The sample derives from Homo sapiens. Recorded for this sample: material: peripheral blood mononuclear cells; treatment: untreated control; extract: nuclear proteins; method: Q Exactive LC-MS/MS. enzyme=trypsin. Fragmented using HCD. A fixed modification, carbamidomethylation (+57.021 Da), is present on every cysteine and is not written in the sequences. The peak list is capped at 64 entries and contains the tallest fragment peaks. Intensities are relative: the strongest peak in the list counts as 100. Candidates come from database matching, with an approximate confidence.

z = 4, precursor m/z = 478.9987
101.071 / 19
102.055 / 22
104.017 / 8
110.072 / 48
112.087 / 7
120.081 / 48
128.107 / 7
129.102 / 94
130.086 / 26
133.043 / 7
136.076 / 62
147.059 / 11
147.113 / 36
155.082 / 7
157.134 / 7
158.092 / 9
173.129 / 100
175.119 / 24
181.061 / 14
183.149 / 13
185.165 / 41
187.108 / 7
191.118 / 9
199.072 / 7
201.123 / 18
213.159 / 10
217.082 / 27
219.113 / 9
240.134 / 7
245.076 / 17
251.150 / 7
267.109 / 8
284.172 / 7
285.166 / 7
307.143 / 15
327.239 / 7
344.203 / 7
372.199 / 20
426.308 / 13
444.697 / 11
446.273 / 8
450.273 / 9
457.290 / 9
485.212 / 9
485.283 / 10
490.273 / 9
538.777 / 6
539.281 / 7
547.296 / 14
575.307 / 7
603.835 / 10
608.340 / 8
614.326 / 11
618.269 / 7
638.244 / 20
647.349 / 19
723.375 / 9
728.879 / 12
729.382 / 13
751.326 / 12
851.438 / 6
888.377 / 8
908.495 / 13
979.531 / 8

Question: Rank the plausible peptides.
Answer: LVDEYSLNAGKQRYEK
Confidence in the match: almost certain, 99%

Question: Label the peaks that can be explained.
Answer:
101.071 immonium Q
102.055 immonium E
112.087 immonium R-NH3
129.102 y1-H2O
130.086 y1-NH3
136.076 immonium Y
147.113 y1
185.165 a2
213.159 b2
490.273 y8++
538.777 y9-NH3++
539.281 y9-NH3++ isotope
547.296 y9++
603.835 y10++
647.349 y11++
723.375 y5
728.879 y12++
729.382 b13-NH3++
908.495 y7
979.531 y8

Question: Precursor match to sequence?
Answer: Theoretical m/z = 478.9995, thus error = -1.7 ppm.

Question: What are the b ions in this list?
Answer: b2.

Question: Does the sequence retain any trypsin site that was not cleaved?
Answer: 2: after K11 and R13.

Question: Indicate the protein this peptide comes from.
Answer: Hexokinase-1 (HK1, P19367), residues 728 to 743.